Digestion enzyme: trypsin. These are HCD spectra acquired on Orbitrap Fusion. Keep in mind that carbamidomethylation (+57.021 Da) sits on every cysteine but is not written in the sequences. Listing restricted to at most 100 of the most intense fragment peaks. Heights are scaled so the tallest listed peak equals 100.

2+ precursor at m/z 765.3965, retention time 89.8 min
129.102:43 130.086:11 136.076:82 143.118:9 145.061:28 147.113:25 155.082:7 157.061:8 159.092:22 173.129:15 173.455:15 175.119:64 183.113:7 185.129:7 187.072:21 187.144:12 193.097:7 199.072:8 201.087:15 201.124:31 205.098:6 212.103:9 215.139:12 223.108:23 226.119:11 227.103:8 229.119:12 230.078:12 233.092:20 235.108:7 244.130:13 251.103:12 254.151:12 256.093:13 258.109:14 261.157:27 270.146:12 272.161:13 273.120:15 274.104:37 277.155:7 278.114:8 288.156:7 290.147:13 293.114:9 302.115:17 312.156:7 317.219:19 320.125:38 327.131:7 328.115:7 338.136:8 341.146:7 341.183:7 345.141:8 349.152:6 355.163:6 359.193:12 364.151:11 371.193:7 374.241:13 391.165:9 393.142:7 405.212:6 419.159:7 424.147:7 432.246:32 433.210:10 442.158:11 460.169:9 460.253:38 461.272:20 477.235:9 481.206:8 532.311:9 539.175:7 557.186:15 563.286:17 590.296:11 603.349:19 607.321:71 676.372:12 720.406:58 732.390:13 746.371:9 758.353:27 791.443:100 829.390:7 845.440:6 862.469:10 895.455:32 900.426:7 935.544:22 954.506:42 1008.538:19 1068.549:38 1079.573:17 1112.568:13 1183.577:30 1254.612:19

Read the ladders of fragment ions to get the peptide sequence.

From precursor m/z 765.3965 and charge 2+, the neutral mass comes to 1528.778 Da.

y series, C-terminal residue first, counted from water plus a proton (19.018):
y1 147.113: +128.095 = K
y2 261.157: +114.044 = N
y3 374.241: +113.084 = L/I
y4 461.272: +87.031 = S
y5 532.311: +71.039 = A
y6 603.349: +71.038 = A
y7 732.390: +129.041 = E
y8 895.455: +163.065 = Y
y9 1008.538: +113.083 = L/I
y10 1079.573: +71.035 = A
Last y ion to whole peptide (MH+): 450.21 = an unread stretch

From a start of one proton (1.007), the b ions read from the N-terminal end:
b2 251.103: +250.096 = perhaps S + Y (order unknown)
b3 338.136: +87.033 = S

From b 338.136, y 1079.573 and the neutral mass: 113.08 = L/I

So far the sequence reads {250.096}SLALYEAASLNK, with masses in place of the unread parts. Leu and Ile weigh the same, so both are written L.

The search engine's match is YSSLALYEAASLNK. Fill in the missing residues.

250.096 Da is YS, whose residues add up to 250.095.
Total: 1528.777 Da calculated, 1528.778 Da from the precursor.

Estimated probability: 0.99
Interpreted peaks:
129.10 → y1-18
130.09 → y1-17
136.08 → imm(Y)
147.11 → y1
223.11 → a2
233.09 → b2-18
244.13 → y2-17
251.10 → b2
254.15 → int. SLA-18
261.16 → y2
270.15 → int. SSL-18
272.16 → int. SLA
288.16 → int. SSL
320.13 → b3-18
338.14 → b3
359.19 → int. SSLA
364.15 → int. YEA
374.24 → y3
433.21 → b4-18
461.27 → y4
477.24 → int. ALYE
532.31 → y5
603.35 → y6
732.39 → y7
895.46 → y8
1008.54 → y9
1079.57 → y10
Probable co-eluting peptide: SGEADNYAIFGIDR (2+, m/z 764.36): b2 145.06, y1 175.12, b3 274.10, y2 290.15, b4 345.14, b5 460.17, y4 460.25, y5 607.32, y6 720.41, y7 791.44, y8 954.51, y9 1068.55, y10 1183.58, y11 1254.61